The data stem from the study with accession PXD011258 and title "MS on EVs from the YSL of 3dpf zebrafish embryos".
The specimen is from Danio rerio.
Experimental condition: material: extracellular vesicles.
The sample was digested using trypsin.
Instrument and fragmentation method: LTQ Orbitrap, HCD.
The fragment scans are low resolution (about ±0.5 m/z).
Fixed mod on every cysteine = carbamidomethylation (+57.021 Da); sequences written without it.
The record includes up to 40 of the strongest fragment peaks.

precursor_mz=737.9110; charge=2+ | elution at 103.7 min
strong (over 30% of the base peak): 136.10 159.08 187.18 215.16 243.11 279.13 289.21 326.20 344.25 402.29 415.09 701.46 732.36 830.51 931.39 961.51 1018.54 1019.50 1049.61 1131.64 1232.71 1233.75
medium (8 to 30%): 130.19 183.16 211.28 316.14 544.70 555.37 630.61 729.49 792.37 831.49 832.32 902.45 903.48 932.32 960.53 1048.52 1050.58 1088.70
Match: IETLSTEWLIAAK (prob. 0.99)
PTMs: none
Chemical formula: C68H111N15O21
Theoretical neutral mass: 1473.8079 Da
Error: -0.3 ppm
Explained intensity: 60%
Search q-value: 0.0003
From protein: Transferrin receptor protein 1 (tfr1b, A0AB32TIL0)
Location: 645-657
Species: Danio rerio
Measured neutral mass: 1473.807 Da
Stretches of unproven order: I1-E2, A11-K13
Annotated peaks: y(3) at 289.21, y(4) at 402.29, y(6) at 701.46, y(7) at 830.51, y(8) at 931.39, y(9) at 1018.54, y(10) at 1131.64, y(11) at 1232.71, b(2) at 243.11, b(3) at 344.25, b(8) at 960.53, y(1)-NH3 at 130.19, b(3)-H2O at 326.20, a(2) at 215.16, a(3) at 316.14, W immonium at 159.08, y(8) isotope at 932.32, y(9) isotope at 1019.50, y(11) isotope at 1233.75